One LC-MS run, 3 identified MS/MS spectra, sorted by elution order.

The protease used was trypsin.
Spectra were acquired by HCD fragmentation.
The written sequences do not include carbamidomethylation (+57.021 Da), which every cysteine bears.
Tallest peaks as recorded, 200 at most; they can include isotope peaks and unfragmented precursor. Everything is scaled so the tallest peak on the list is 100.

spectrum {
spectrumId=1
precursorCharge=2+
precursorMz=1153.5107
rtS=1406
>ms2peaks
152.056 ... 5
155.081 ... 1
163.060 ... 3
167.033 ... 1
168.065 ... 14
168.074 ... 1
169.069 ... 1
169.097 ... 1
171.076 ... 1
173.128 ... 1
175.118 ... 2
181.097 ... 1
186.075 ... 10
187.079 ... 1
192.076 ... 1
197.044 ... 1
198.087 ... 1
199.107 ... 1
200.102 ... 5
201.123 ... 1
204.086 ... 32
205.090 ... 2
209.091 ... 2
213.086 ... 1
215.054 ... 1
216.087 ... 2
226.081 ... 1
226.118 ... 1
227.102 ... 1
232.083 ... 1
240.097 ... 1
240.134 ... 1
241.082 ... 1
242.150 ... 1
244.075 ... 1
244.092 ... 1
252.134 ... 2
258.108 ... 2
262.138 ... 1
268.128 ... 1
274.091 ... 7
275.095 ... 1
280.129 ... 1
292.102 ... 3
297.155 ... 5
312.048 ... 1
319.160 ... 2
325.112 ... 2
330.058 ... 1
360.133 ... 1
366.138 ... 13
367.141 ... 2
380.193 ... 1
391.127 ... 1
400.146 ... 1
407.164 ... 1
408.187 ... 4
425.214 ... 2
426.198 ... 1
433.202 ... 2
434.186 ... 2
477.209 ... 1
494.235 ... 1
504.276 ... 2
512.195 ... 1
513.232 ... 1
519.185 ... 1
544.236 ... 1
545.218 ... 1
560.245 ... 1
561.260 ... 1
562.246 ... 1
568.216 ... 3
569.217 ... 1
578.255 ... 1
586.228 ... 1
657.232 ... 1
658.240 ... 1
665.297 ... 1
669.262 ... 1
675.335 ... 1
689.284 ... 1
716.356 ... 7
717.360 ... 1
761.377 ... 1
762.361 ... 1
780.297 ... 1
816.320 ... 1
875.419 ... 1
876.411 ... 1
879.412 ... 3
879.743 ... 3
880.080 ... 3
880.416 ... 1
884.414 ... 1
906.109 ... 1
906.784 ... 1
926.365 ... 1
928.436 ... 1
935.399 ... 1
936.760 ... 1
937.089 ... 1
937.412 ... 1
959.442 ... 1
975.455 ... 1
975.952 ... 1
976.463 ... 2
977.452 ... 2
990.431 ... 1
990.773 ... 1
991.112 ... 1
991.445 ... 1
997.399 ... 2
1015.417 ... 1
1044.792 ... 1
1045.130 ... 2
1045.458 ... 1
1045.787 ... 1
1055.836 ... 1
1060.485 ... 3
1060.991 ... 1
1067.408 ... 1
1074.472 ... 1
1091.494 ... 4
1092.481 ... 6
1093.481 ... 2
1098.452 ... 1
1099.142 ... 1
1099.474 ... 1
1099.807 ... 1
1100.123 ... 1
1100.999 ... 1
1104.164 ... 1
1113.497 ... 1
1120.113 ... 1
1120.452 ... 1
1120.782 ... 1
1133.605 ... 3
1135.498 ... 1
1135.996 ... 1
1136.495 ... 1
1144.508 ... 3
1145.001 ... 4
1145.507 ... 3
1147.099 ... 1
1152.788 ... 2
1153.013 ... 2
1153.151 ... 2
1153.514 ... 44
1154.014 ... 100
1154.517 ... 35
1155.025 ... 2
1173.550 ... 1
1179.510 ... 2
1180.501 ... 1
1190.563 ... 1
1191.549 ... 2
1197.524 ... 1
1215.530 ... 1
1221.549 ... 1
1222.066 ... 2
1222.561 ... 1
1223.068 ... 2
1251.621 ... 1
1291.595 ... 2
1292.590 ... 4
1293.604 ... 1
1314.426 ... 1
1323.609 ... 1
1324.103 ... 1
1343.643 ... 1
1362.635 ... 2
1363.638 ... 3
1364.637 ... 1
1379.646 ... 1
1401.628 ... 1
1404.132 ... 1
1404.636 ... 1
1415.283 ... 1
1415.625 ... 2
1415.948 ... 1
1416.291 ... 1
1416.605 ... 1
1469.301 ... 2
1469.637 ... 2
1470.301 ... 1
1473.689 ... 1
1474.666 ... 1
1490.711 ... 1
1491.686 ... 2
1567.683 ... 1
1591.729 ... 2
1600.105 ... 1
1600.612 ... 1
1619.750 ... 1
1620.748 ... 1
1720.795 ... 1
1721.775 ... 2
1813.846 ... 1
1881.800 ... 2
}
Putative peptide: EPAQCTEQATVDTNSLQNGDK [0.99]
Explained peaks: 262.138 [y2], 319.160 [y3], 433.202 [y4], 561.260 [y5], 761.377 [y7], 875.419 [y8], 976.463 [y9], 1091.494 [y10], 1190.563 [y11], 1291.595 [y12], 1362.635 [y13], 1490.711 [y14], 1619.750 [y15], 1720.795 [y16], 227.102 [b2], 426.198 [b4], 586.228 [b5], 816.320 [b7], 1015.417 [b9], 1215.530 [b11], 544.236 [y5-NH3], 959.442 [y9-NH3], 1074.472 [y10-NH3], 1473.689 [y14-NH3], 209.091 [b2-H2O], 280.129 [b3-H2O], 408.187 [b4-H2O], 568.216 [b5-H2O], 669.262 [b6-H2O], 926.365 [b8-H2O], 997.399 [b9-H2O], 1098.452 [b10-H2O], 1197.524 [b11-H2O], 199.107 [a2], 1144.508 [parent-H2O++], 1153.514 [parent++], 569.217 [b5-H2O isotope], 1145.001 [parent-H2O++ isotope], 1145.507 [parent-H2O++ 2nd isotope], 1154.014 [parent++ isotope], 1154.517 [parent++ 2nd isotope], 1155.025 [parent++ 3rd isotope], 1620.748 [y15 isotope]

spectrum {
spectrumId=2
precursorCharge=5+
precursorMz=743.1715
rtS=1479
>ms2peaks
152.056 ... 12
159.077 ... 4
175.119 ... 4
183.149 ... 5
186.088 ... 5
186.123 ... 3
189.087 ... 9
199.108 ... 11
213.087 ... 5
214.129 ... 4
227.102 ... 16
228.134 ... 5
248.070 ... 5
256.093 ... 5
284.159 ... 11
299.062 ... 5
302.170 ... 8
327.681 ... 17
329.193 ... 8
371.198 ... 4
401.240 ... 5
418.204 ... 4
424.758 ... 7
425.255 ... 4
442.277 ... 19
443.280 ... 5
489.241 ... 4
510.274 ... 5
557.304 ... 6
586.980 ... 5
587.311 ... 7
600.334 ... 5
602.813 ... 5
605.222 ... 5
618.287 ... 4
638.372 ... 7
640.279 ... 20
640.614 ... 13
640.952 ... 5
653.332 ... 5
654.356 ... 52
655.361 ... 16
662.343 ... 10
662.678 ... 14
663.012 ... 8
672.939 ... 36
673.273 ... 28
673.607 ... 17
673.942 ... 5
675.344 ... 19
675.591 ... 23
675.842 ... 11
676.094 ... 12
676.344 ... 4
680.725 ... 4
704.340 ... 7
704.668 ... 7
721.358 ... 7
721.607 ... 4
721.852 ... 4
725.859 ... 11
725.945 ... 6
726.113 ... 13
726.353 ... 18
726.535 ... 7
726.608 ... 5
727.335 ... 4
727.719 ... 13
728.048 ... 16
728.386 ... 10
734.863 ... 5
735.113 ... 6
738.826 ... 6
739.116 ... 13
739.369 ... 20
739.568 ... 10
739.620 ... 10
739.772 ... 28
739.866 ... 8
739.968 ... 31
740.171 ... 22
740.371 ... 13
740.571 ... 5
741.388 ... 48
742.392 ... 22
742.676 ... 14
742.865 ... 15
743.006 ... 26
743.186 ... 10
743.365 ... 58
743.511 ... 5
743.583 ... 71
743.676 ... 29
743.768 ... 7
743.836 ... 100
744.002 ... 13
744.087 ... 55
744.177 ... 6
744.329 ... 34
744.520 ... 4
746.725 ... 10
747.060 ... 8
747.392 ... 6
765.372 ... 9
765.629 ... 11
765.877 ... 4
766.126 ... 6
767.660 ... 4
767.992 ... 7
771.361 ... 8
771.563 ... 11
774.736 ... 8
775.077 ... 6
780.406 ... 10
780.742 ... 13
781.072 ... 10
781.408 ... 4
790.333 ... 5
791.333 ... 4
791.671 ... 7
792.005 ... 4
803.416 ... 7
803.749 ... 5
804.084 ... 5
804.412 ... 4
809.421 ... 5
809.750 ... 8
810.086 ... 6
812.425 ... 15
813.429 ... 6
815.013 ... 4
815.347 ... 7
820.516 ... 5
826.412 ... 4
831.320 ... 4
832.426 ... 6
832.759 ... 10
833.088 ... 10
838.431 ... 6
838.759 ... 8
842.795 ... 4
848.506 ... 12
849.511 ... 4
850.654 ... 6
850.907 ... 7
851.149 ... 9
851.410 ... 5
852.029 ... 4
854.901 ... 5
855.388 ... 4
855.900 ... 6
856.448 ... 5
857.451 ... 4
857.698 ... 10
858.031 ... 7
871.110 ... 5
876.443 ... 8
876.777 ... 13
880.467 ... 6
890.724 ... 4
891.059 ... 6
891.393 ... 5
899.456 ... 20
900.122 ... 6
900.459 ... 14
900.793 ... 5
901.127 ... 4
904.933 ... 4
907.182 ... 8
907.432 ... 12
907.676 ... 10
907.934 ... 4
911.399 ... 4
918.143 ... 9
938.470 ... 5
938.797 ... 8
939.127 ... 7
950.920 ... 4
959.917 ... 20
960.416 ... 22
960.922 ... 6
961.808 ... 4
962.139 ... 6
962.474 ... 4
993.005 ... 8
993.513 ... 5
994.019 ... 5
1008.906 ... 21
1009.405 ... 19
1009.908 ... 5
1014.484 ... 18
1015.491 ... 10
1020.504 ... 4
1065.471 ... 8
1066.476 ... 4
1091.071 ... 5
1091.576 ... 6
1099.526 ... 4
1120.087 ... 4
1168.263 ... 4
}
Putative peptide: GRPQAKPIPEAEEAQRPEPVGTSSNADSASPDLGPR [0.99]
Explained peaks: 175.119 [y1], 329.193 [y3], 442.277 [y4], 557.304 [y5], 654.356 [y6], 327.681 [y6++], 741.388 [y7], 371.198 [y7++], 812.425 [y8], 899.456 [y9], 1014.484 [y10], 214.129 [b2], 510.274 [b5], 638.372 [b6], 848.506 [b8], 424.758 [b8++], 586.980 [b16+++], 993.005 [b18++], 662.343 [b18+++], 1091.071 [b20++], 727.719 [b20+++], 746.725 [b21+++], 780.406 [b22+++], 809.421 [b23+++], 838.431 [b24+++], 876.443 [b25+++], 900.122 [b26+++], 938.470 [b27+++], 855.900 [y18-NH3++], 820.516 [a8], 739.568 [parent-H2O^5], 739.772 [parent-NH3^5], 443.280 [y4 isotope], 587.311 [b16+++ isotope], 655.361 [y6 isotope], 662.678 [b18+++ isotope], 663.012 [b18+++ 2nd isotope], 728.048 [b20+++ isotope], 728.386 [b20+++ 2nd isotope], 739.968 [parent-NH3^5 isotope], 740.171 [parent-NH3^5 2nd isotope], 740.371 [parent-NH3^5 3rd isotope], 742.392 [y7 isotope], 747.060 [b21+++ isotope], 747.392 [b21+++ 2nd isotope], 780.742 [b22+++ isotope], 781.072 [b22+++ 2nd isotope], 781.408 [b22+++ 3rd isotope], 809.750 [b23+++ isotope], 810.086 [b23+++ 2nd isotope], 813.429 [y8 isotope], 838.759 [b24+++ isotope], 849.511 [b8 isotope], 876.777 [b25+++ isotope], 900.459 [b26+++ isotope], 900.793 [b26+++ 2nd isotope], 901.127 [b26+++ 3rd isotope], 938.797 [b27+++ isotope], 939.127 [b27+++ 2nd isotope], 993.513 [b18++ isotope], 994.019 [b18++ 2nd isotope], 1015.491 [y10 isotope], 1091.576 [b20++ isotope]
Probable co-eluting peptide: FPDREENAVHSTEPVVQENGDEAGEGR (4+, m/z 742.84): 418.204 [y4], 489.241 [y5], 618.287 [y6], 790.333 [y8]

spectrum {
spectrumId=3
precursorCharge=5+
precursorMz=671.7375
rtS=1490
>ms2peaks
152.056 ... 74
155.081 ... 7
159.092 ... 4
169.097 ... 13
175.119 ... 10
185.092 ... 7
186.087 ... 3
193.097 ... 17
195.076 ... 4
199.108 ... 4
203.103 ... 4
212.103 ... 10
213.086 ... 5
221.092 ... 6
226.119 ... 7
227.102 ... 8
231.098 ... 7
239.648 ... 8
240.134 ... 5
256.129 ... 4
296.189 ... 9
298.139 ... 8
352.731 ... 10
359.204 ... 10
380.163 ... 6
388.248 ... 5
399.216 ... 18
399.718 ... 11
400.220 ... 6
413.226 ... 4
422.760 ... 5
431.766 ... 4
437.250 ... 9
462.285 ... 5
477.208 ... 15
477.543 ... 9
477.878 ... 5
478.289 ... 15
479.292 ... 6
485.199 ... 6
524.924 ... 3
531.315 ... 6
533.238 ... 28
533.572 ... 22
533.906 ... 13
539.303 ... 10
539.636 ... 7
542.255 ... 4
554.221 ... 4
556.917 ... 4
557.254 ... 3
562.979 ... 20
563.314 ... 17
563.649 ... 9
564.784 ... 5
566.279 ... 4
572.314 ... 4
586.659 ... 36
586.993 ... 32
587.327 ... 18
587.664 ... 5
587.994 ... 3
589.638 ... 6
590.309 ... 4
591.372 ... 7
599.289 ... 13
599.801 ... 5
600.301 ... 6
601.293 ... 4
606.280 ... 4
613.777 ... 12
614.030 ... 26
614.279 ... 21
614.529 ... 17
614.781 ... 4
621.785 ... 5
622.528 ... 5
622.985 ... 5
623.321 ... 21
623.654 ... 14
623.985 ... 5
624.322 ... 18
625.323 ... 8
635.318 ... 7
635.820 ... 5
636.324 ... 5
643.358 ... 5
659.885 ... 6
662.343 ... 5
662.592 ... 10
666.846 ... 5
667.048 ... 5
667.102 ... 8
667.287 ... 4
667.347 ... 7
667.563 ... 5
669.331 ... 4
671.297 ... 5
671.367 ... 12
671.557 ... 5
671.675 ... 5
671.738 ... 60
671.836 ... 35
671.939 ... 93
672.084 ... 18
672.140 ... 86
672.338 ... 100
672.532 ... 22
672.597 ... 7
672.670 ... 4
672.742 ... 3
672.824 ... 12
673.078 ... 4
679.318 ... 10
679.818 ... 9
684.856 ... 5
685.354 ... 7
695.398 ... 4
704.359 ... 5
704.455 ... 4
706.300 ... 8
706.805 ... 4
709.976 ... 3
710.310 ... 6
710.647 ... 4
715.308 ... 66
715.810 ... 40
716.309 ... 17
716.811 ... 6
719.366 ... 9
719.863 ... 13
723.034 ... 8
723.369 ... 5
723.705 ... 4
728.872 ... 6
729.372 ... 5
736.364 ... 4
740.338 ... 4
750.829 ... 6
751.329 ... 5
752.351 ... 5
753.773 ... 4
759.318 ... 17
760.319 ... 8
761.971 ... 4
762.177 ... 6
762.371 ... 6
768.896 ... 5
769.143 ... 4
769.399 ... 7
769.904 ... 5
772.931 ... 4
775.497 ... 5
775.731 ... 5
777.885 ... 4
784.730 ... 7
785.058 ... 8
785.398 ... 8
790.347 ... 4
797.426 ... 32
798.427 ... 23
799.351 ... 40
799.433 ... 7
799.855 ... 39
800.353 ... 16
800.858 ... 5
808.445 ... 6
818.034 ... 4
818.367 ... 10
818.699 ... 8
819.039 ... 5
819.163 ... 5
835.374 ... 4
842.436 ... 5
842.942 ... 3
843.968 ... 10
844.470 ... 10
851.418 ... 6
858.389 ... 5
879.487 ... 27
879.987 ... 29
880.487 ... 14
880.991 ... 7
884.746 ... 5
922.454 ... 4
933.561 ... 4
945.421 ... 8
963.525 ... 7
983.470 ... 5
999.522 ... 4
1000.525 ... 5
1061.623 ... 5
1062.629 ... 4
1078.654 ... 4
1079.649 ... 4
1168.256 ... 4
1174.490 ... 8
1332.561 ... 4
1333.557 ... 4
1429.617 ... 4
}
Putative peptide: RLAHLLASAQKEPEAAAPAPGTGGDSVCGETHR [0.99]
Explained peaks: 175.119 [y1], 413.226 [y3], 599.289 [y5], 759.318 [y6], 380.163 [y6++], 858.389 [y7], 945.421 [y8], 1174.490 [y11], 1332.561 [y13], 1429.617 [y14], 715.308 [y14++], 477.208 [y14+++], 750.829 [y15++], 799.351 [y16++], 533.238 [y16+++], 556.917 [y17+++], 478.289 [b4], 239.648 [b4++], 591.372 [b5], 296.189 [b5++], 704.455 [b6], 352.731 [b6++], 775.497 [b7], 388.248 [b7++], 431.766 [b8++], 933.561 [b9], 1061.623 [b10], 531.315 [b10++], 659.885 [b12++], 772.931 [b14++], 808.445 [b15++], 539.303 [b15+++], 843.968 [b16++], 562.979 [b16+++], 879.487 [b17++], 586.659 [b17+++], 963.525 [b19++], 706.300 [y14-H2O++], 790.347 [y16-H2O++], 422.760 [b8-H2O++], 671.738 [parent^5], 155.081 [internal-PG], 169.097 [internal-AP], 199.108 [internal-EP-CO], 203.103 [internal-ET-CO], 213.086 [internal-ET-H2O], 226.119 [internal-APG], 227.102 [internal-EP], 231.098 [internal-ET], 240.134 [internal-AAP], 256.129 [internal-PGT], 298.139 [internal-PEA], 485.199 [internal-PGTGGD], 477.543 [y14+++ isotope], 477.878 [y14+++ 2nd isotope], 479.292 [b4 isotope], 533.572 [y16+++ isotope], 533.906 [y16+++ 2nd isotope], 539.636 [b15+++ isotope], 557.254 [y17+++ isotope], 563.314 [b16+++ isotope], 563.649 [b16+++ 2nd isotope], 586.993 [b17+++ isotope], 587.327 [b17+++ 2nd isotope], 587.664 [b17+++ 3rd isotope], 671.939 [parent^5 isotope], 672.140 [parent^5 2nd isotope], 672.338 [parent^5 3rd isotope], 706.805 [y14-H2O++ isotope], 715.810 [y14++ isotope], 716.309 [y14++ 2nd isotope], 716.811 [y14++ 3rd isotope], 751.329 [y15++ isotope], 760.319 [y6 isotope], 799.855 [y16++ isotope], 800.353 [y16++ 2nd isotope], 800.858 [y16++ 3rd isotope], 844.470 [b16++ isotope], 879.987 [b17++ isotope], 880.487 [b17++ 2nd isotope], 880.991 [b17++ 3rd isotope], 1062.629 [b10 isotope], 1333.557 [y13 isotope]